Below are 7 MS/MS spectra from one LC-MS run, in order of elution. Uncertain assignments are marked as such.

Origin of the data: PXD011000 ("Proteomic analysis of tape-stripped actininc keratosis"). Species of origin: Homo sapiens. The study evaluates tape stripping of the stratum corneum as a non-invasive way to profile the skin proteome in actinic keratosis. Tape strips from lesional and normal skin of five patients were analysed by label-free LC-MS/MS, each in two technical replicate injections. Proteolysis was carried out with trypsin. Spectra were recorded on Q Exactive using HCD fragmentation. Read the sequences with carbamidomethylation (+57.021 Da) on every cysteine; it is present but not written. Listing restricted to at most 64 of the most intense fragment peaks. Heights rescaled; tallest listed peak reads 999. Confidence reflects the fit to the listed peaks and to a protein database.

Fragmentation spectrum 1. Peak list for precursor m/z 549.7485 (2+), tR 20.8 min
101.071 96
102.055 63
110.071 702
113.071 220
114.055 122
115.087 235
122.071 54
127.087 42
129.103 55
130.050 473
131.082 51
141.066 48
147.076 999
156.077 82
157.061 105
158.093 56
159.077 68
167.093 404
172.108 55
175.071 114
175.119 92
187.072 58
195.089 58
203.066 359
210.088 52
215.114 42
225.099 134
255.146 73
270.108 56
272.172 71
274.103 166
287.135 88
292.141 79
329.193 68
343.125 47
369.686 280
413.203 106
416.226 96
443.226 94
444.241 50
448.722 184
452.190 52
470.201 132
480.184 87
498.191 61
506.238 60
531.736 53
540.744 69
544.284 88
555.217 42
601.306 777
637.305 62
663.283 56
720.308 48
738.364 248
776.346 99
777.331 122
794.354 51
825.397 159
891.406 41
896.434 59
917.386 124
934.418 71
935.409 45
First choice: SDASHGQSGPR
Confidence in the match: 0.99
Other contenders: nothing close
Formula: C42H67N17O18; Calculated monoisotopic mass: 1097.4850 Da; Mass error: -2.3 ppm; Bonds covered: 10 of 10; Order not shown by the fragments: none
Matched peaks: imm. Q (101.07), imm. H (110.07), internal AS-CO (131.08), internal AS-H2O (141.07), y1-NH3 (158.09), internal AS (159.08), internal HG-CO (167.09), a2 (175.07), y1 (175.12), internal DA (187.07), internal HG (195.09), b2 (203.07), internal SH (225.10), y2-NH3 (255.15), y2 (272.17), b3 (274.10), y3 (329.19), b4-H2O (343.13), y7++ (369.69), y8++ (413.20), y4 (416.23), y9++ (448.72), a5 (470.20), b5-H2O (480.18), b5 (498.19), y10++ (506.24), precursor-H2O++ (540.74), y5 (544.28), b6 (555.22), y6 (601.31), y7 (738.36), y8 (825.40), y9 (896.43)

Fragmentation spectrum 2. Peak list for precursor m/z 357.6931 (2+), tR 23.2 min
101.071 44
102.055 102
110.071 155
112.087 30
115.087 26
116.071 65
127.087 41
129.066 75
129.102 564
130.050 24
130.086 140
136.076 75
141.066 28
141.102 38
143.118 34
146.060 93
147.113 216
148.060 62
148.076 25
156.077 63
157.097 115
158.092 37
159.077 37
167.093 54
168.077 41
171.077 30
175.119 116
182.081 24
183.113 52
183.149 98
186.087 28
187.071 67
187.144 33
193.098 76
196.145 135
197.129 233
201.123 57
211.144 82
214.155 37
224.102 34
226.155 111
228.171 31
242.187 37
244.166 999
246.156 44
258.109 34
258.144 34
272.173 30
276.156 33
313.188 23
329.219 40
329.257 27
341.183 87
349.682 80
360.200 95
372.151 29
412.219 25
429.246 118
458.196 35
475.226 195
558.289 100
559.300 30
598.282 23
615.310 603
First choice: VGEANPK
Confidence in the match: 0.80
Other contenders: nothing close
Matched peaks: imm. E (102.06), a2 (129.10), y1-NH3 (130.09), y1 (147.11), b2 (157.10), internal AN-CO (158.09), internal GE-CO (159.08), internal AN (186.09), internal GE (187.07), y2-H2O (226.16), y2 (244.17), internal GEA (258.11), a3 (258.14), y3-NH3 (341.18), internal GEAN (372.15), y4-NH3 (412.22), y4 (429.25), y5 (558.29), y6-NH3 (598.28), y6 (615.31)

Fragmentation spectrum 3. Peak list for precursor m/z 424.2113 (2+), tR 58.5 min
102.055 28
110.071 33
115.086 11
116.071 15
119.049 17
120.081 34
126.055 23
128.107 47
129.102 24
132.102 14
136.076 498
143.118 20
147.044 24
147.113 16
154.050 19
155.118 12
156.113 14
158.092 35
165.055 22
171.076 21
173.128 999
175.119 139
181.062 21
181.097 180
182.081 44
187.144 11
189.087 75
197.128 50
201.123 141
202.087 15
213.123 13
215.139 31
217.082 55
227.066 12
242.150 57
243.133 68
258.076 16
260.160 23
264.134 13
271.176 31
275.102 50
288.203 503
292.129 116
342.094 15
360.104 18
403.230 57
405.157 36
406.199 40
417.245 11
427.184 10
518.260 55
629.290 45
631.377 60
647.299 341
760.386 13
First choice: SLEDDIR
Confidence in the match: 0.98
Other contenders: nothing close
Formula: C34H58N10O15; Calculated monoisotopic mass: 846.4083 Da; Mass error: -0.3 ppm; Bonds covered: 6 of 6; Order not shown by the fragments: none
Matched peaks: imm. E (102.06), y1-NH3 (158.09), a2 (173.13), y1 (175.12), b2 (201.12), internal LE-CO (215.14), internal LE (243.13), y2-NH3 (271.18), y2 (288.20), internal EDD-H2O (342.09), internal EDD (360.10), y3 (403.23), b4-H2O (427.18), y4 (518.26), y5-H2O (629.29), y5 (647.30), y6 (760.39)

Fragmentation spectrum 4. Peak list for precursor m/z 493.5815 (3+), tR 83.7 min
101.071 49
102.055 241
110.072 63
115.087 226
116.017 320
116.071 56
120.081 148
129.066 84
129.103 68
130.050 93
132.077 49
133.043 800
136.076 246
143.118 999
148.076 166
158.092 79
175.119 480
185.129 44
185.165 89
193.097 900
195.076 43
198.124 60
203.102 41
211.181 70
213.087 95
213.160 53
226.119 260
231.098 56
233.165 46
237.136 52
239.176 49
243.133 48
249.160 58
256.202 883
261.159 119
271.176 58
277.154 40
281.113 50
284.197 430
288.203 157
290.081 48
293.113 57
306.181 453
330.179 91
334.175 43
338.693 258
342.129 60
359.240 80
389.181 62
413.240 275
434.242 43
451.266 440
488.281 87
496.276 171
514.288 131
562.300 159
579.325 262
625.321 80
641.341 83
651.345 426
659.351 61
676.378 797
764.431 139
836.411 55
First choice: no peptide assigned

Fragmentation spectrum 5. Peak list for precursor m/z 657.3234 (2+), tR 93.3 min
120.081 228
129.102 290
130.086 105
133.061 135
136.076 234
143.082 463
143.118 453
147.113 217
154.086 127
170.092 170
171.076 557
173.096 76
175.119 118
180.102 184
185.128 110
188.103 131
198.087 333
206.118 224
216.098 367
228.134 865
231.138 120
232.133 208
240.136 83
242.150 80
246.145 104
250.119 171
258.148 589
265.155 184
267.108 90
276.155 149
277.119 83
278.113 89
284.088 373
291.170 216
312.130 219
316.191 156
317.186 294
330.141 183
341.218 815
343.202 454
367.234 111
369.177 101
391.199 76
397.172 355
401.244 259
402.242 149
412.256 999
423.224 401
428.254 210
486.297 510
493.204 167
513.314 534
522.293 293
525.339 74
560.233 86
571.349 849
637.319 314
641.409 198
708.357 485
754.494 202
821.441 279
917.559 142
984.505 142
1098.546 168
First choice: SQNYFTNRQR
Confidence in the match: 0.90
Other contenders: nothing close
Formula: C55H84N20O18; Calculated monoisotopic mass: 1312.6272 Da; Mass error: +3.8 ppm; Bonds covered: 4 of 9; Order not shown by the fragments: S1-Q2, F5-Q9
Matched peaks: imm. F (120.08), imm. Y (136.08), y1 (175.12), a2 (188.10), b2-H2O (198.09), b2 (216.10), b3-H2O (312.13), b3 (330.14), b4 (493.20), y6 (821.44), y7 (984.51), y8 (1098.55)

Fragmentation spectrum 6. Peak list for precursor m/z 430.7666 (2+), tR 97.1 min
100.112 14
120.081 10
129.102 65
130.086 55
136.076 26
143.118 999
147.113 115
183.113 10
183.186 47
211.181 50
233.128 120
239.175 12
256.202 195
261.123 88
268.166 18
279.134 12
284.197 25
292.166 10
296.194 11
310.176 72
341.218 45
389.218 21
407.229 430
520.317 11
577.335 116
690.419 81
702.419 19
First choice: VALGM(ox)LIK
Confidence in the match: 0.55
Other contenders: nothing close
Matched peaks: y1-H2O (129.10), y1-NH3 (130.09), a2 (143.12), y1 (147.11), a3 (256.20), b3 (284.20), b4 (341.22), y4 (520.32), y5 (577.34), y6 (690.42)

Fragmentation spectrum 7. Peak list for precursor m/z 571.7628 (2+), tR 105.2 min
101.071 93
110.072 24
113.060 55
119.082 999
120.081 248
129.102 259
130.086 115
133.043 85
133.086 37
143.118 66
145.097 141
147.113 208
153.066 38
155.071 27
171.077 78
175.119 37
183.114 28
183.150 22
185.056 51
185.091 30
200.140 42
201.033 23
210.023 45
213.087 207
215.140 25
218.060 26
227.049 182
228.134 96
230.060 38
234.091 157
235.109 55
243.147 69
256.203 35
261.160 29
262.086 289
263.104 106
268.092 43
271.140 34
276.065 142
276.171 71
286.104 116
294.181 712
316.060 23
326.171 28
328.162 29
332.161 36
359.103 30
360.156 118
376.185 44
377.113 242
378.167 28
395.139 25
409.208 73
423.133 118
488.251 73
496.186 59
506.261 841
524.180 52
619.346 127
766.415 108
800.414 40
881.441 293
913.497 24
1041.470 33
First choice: TCDFLPDFK
Confidence in the match: 0.99
Other contenders: nothing close
Formula: C52H75N11O16S; Calculated monoisotopic mass: 1141.5114 Da; Mass error: -0.3 ppm; Bonds covered: 8 of 8; Order not shown by the fragments: none
Matched peaks: imm. F (120.08), y1-H2O (129.10), y1-NH3 (130.09), imm. C(cam) (133.04), y1 (147.11), internal PD-CO (185.09), internal PD (213.09), a2 (234.09), internal DF-CO (235.11), internal FL (261.16), b2 (262.09), internal DF (263.10), internal CD (276.07), y2-H2O (276.17), y2 (294.18), internal LPD (326.17), b3-H2O (359.10), internal PDF (360.16), internal DFL (376.19), b3 (377.11), y3 (409.21), internal CDF (423.13), y4-H2O (488.25), a4 (496.19), y4 (506.26), b4 (524.18), y5 (619.35), y6 (766.42), y7 (881.44), y8 (1041.47)